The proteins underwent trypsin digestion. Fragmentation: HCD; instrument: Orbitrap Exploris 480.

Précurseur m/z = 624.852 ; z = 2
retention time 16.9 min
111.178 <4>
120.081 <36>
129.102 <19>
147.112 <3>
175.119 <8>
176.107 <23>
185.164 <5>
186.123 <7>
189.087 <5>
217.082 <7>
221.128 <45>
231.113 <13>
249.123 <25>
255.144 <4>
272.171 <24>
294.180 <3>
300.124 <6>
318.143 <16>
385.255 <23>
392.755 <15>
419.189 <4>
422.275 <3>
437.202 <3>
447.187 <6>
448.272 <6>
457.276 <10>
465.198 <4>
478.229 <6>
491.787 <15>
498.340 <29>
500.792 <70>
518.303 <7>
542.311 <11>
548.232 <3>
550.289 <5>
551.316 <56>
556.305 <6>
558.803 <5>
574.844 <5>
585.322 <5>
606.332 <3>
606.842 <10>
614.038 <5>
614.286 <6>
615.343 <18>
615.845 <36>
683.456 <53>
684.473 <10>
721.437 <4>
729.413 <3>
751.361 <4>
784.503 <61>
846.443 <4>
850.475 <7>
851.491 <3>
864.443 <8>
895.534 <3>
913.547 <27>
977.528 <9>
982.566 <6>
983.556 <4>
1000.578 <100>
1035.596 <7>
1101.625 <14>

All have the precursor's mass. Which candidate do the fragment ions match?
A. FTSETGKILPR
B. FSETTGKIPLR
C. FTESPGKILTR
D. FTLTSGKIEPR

Answer: A

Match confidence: 0.99
Annotation: 120.081 (F immonium), 175.119 (y1), 186.123 (internal GK), 189.087 (internal TS), 217.082 (internal SE), 221.128 (a2), 231.113 (b2-H2O), 249.123 (b2), 255.144 (y2-NH3), 272.171 (y2), 318.143 (b3-H2O), 385.255 (y3), 392.755 (y7²⁺), 437.202 (a4), 447.187 (b4-H2O), 448.272 (y8-H2O²⁺), 457.276 (y8²⁺), 465.198 (b4), 491.787 (y9-H2O²⁺), 498.340 (y4), 500.792 (y9²⁺), 542.311 (y10-H2O²⁺), 548.232 (b5-H2O), 551.316 (y10²⁺), 615.845 (precursor-H2O²⁺), 683.456 (y6), 751.361 (b7), 784.503 (y7), 864.443 (b8), 895.534 (y8-H2O), 913.547 (y8), 977.528 (b9), 982.566 (y9-H2O), 983.556 (y9-NH3), 1000.578 (y9), 1101.625 (y10)